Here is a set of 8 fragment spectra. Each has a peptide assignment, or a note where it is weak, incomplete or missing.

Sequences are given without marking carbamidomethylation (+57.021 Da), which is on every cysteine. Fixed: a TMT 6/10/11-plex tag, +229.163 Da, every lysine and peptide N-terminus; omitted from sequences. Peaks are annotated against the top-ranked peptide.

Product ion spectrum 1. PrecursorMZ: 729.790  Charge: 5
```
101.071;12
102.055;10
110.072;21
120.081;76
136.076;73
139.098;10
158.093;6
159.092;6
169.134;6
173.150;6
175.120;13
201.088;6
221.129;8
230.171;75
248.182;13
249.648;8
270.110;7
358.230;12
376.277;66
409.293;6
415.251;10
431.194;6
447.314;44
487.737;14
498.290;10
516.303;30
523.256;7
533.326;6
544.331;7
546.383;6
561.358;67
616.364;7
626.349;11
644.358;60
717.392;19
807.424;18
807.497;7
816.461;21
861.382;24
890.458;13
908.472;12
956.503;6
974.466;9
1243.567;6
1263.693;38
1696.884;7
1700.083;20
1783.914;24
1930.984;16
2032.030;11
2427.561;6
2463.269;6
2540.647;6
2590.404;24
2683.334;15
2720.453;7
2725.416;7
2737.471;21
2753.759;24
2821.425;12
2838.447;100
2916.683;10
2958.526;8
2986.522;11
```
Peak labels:
* 101.071 = Imm-Q
* 102.055 = Imm-E
* 120.081 = Imm-F
* 136.076 = Imm-Y
* 230.171 = whole tag
* 358.230 = b1
* 376.277 = y1
* 415.251 = b2
* 447.314 = y2
* 498.290 = b3-H2O
* 516.303 = b3
* 523.256 = internal LFDF
* 544.331 = y3-NH3
* 561.358 = y3
* 616.364 = a4
* 626.349 = b4-H2O
* 644.358 = b4
* 807.424 = b5
* 807.497 = y5
* 890.458 = b6-H2O
* 908.472 = b6
* 2463.269 = b17
* 2590.404 = y18
* 2720.453 = y19-NH3
* 2737.471 = y19
* 2821.425 = b20-NH3
* 2838.447 = b20
Suggested sequence: QGTQYTFSSIEREEYGKLFDFVNAK (99%)
Calculated monoisotopic mass: 3643.9131 Da | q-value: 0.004 | Measured neutral mass: 3643.914 Da

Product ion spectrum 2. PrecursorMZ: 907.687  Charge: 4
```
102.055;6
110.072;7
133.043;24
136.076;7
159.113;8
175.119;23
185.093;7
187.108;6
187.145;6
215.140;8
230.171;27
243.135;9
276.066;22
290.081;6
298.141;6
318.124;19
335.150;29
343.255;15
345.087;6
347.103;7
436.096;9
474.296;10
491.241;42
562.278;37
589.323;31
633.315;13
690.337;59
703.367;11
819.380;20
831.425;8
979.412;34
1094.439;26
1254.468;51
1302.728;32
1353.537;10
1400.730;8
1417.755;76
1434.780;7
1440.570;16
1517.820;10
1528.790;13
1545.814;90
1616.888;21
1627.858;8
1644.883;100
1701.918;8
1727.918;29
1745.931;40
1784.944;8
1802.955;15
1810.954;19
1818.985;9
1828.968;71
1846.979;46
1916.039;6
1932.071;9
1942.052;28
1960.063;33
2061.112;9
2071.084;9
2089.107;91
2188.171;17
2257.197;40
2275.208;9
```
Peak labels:
* 102.055 = Imm-E
* 133.043 = Imm-C(cam)
* 159.113 = internal VS-CO
* 175.119 = y1
* 187.108 = internal VS
* 187.145 = internal TL-CO
* 215.140 = internal TL
* 230.171 = whole tag
* 243.135 = internal LE
* 276.066 = internal CD
* 290.081 = internal CE
* 318.124 = y2-NH3
* 335.150 = y2
* 343.255 = b1
* 347.103 = internal CEG
* 436.096 = internal CDC
* 474.296 = b2
* 491.241 = y4
* 562.278 = y5
* 589.323 = b3
* 633.315 = y6
* 690.337 = y7
* 703.367 = b4
* 819.380 = y8
* 831.425 = b5
* 979.412 = y9
* 1094.439 = y10
* 1254.468 = y11
* 1302.728 = b7
* 1353.537 = y12
* 1400.730 = b8-NH3
* 1417.755 = b8
* 1440.570 = y13
* 1517.820 = a9
* 1528.790 = b9-NH3
* 1545.814 = b9
* 1616.888 = a10
* 1627.858 = b10-NH3
* 1644.883 = b10
* 1727.918 = b11-H2O
* 1745.931 = b11
* 1818.985 = a12
* 1828.968 = b12-H2O
* 1846.979 = b12
* 1932.071 = a13
* 1942.052 = b13-H2O
* 1960.063 = b13
* 2061.112 = a14
* 2071.084 = b14-H2O
* 2089.107 = b14
* 2188.171 = b15
* 2257.197 = b16-H2O
* 2275.208 = b16
Suggested sequence: LMDNQNKDQVTTLEVSVCDCEGAAGVCR (99%)
Calculated monoisotopic mass: 3626.7203 Da | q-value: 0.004 | Measured neutral mass: 3626.719 Da

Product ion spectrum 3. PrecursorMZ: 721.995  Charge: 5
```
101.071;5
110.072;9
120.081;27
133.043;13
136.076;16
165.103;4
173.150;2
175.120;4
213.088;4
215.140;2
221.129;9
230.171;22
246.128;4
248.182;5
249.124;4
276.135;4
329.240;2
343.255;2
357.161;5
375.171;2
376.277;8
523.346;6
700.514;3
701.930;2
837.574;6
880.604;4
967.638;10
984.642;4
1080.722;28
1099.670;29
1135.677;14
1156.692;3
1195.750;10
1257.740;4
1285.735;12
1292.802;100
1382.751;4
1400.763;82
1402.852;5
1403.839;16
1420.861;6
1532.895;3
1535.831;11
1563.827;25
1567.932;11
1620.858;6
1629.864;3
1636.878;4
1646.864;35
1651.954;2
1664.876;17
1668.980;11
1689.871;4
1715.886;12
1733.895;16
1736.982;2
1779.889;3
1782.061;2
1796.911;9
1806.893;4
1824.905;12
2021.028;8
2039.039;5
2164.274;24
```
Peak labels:
* 101.071 = Imm-Q
* 110.072 = Imm-H
* 120.081 = Imm-F
* 133.043 = Imm-C(cam)
* 136.076 = Imm-Y
* 213.088 = internal PD
* 215.140 = internal IT
* 221.129 = internal TF-CO
* 230.171 = whole tag
* 249.124 = internal TF
* 276.135 = internal FQ
* 343.255 = b1
* 357.161 = internal TCI-H2O
* 375.171 = internal TCI
* 376.277 = y1
* 523.346 = y2
* 700.514 = b2
* 701.930 = y8-H2O++
* 837.574 = b3
* 880.604 = y3
* 967.638 = y4
* 984.642 = b4
* 1080.722 = y5
* 1099.670 = b5
* 1156.692 = b6
* 1195.750 = y6
* 1257.740 = a7
* 1285.735 = b7
* 1292.802 = y7
* 1382.751 = b8-H2O
* 1400.763 = b8
* 1402.852 = y8-H2O
* 1403.839 = y8-NH3
* 1420.861 = y8
* 1535.831 = a9
* 1563.827 = b9
* 1567.932 = y9
* 1636.878 = a10
* 1646.864 = b10-H2O
* 1651.954 = y10-NH3
* 1664.876 = b10
* 1668.980 = y10
* 1782.061 = y11
* 1796.911 = a11
* 1806.893 = b11-H2O
* 1824.905 = b11
* 2021.028 = b13-H2O
* 2039.039 = b13
Suggested sequence: IKHFDGEDYTCITFQPDLSKFK (99%)
Calculated monoisotopic mass: 3604.9411 Da | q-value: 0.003 | Measured neutral mass: 3604.939 Da

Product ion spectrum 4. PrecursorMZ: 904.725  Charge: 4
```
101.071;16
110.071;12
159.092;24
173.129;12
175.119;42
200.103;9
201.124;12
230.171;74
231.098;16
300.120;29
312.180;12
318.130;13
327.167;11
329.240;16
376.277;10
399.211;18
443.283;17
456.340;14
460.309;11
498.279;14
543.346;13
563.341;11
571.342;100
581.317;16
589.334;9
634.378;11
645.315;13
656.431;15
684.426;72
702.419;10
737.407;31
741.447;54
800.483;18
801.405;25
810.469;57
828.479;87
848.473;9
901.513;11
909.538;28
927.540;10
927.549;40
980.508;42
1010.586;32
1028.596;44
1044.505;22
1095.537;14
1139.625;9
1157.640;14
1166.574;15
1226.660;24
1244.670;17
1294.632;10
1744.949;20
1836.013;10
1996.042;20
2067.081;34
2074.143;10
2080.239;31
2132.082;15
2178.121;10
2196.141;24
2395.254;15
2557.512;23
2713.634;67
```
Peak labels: nothing assigned
Suggested sequence: unidentified
Measured neutral mass: 3614.871 Da

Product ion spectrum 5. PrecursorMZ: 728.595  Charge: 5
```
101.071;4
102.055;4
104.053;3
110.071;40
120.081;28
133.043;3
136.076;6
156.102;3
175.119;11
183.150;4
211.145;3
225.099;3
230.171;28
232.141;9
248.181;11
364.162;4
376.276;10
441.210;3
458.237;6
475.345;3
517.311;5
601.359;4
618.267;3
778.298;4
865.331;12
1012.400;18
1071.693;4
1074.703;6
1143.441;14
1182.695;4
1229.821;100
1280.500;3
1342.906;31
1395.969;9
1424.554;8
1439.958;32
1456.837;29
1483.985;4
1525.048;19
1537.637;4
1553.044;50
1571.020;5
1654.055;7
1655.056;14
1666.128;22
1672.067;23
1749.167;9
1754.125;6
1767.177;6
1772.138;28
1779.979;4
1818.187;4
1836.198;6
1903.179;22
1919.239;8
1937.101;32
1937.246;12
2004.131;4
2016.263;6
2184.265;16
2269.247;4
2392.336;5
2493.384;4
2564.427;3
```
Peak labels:
* 102.055 = Imm-E
* 104.053 = Imm-M
* 110.071 = Imm-H
* 120.081 = Imm-F
* 133.043 = Imm-C(cam)
* 175.119 = y1
* 183.150 = internal LP-CO
* 211.145 = internal LP
* 225.099 = internal SH
* 230.171 = whole tag
* 232.141 = y2
* 441.210 = y4-NH3
* 458.237 = y4
* 618.267 = y5
* 778.298 = y6
* 865.331 = y7
* 1012.400 = y8
* 1143.441 = y9
* 1229.821 = b5
* 1280.500 = y10
* 1342.906 = b6
* 1424.554 = y12
* 1439.958 = b7
* 1525.048 = a8
* 1537.637 = y13
* 1553.044 = b8
* 1666.128 = b9
* 1749.167 = b10-H2O
* 1767.177 = b10
* 1836.198 = b11-H2O
* 1937.246 = b12-H2O
Suggested sequence: VKKADLPLLTSTFLGSHMFSCCPEGR (99%)
Calculated monoisotopic mass: 3637.9391 Da | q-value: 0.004 | Measured neutral mass: 3637.939 Da

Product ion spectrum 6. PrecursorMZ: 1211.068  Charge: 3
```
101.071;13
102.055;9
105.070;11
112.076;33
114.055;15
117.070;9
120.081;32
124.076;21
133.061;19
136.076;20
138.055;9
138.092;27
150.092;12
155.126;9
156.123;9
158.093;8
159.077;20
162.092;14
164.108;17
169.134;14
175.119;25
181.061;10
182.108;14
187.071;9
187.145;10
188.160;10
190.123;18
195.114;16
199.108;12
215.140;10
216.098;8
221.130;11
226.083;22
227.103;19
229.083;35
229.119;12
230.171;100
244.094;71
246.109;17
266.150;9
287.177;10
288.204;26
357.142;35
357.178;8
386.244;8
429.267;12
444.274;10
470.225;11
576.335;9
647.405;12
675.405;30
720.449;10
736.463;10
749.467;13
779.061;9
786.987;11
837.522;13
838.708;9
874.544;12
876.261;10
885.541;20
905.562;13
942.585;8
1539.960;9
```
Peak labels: nothing assigned
Suggested sequence: no peptide assigned
Measured neutral mass: 3630.182 Da

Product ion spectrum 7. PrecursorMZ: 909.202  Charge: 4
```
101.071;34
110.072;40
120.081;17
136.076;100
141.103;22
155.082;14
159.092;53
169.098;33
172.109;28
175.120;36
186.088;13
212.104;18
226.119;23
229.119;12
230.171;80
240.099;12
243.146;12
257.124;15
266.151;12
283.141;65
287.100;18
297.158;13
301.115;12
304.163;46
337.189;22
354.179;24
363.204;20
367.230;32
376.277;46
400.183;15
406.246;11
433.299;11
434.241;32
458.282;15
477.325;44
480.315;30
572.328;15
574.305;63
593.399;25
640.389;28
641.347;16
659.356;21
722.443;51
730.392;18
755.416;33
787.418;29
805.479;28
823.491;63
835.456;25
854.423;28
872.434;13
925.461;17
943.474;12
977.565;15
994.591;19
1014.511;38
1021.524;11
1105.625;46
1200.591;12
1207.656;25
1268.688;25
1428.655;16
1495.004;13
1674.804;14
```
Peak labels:
* 101.071 = Imm-Q
* 110.072 = Imm-H
* 136.076 = Imm-Y
* 175.120 = y1
* 230.171 = whole tag
* 283.141 = internal PGQ
* 287.100 = internal NGD
* 367.230 = b1
* 400.183 = internal NGDL
* 480.315 = b2
* 593.399 = b3
* 722.443 = b4
* 805.479 = b5-H2O
* 823.491 = b5
* 835.456 = y7-CH4SO
* 977.565 = b7
* 1021.524 = y9-CH4SO
* 1105.625 = b8
* 1268.688 = b9
* 1428.655 = y12-CH4SO
Suggested sequence: HLLETPGQYLVYNGDLVEYDADHM[+15.9949]AQLQR (90%)
Calculated monoisotopic mass: 3632.7772 Da | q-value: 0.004 | Measured neutral mass: 3632.779 Da

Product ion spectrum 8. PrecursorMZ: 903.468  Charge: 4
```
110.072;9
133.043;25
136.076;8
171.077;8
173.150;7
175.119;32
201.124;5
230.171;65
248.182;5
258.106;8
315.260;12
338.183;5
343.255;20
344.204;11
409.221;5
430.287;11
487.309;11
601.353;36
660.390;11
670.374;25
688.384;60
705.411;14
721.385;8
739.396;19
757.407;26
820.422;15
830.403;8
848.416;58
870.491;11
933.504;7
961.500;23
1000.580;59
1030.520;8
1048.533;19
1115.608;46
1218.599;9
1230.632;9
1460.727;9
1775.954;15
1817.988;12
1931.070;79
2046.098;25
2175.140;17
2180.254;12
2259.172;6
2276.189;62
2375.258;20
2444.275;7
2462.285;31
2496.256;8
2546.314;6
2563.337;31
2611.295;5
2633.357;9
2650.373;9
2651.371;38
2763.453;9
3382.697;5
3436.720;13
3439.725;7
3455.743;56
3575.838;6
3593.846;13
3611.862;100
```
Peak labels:
* 133.043 = Imm-C(cam)
* 136.076 = Imm-Y
* 175.119 = y1
* 201.124 = internal LS
* 230.171 = whole tag
* 315.260 = a1
* 338.183 = y2
* 343.255 = b1
* 409.221 = y3
* 430.287 = b2
* 487.309 = b3
* 601.353 = b4
* 660.390 = a5
* 670.374 = b5-H2O
* 688.384 = b5
* 820.422 = a6
* 830.403 = b6-H2O
* 848.416 = b6
* 933.504 = a7
* 961.500 = b7
* 1000.580 = y6
* 1030.520 = b8-H2O
* 1048.533 = b8
* 1115.608 = y7
* 1218.599 = b10-H2O
* 1230.632 = y8
* 1460.727 = y10
* 1817.988 = y11
* 1931.070 = y12
* 2046.098 = y13
* 2175.140 = y14
* 2259.172 = y15-NH3
* 2276.189 = y15
* 2375.258 = y16
* 2444.275 = y17-H2O
* 2462.285 = y17
* 2496.256 = b19
* 2546.314 = y18-NH3
* 2563.337 = y18
* 2611.295 = b20
* 2633.357 = y19-NH3
* 2650.373 = y19
* 2763.453 = y20
Suggested sequence: LSGNSCLSTSVTEDIKTEDDKAYAYR (99%)
Calculated monoisotopic mass: 3609.8441 Da | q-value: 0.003 | Measured neutral mass: 3609.843 Da

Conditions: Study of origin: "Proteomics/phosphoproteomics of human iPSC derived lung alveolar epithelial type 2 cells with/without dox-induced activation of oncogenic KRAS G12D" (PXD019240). Species sampled: Homo sapiens. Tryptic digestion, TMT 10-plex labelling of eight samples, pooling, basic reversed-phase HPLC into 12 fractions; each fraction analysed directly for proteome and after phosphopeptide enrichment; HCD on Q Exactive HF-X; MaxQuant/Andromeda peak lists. For digestion, trypsin was used. The peptides were measured on Q Exactive HF-X. Peaks come from MaxQuant's processed lists, in which most multiply charged fragments are given as 1+.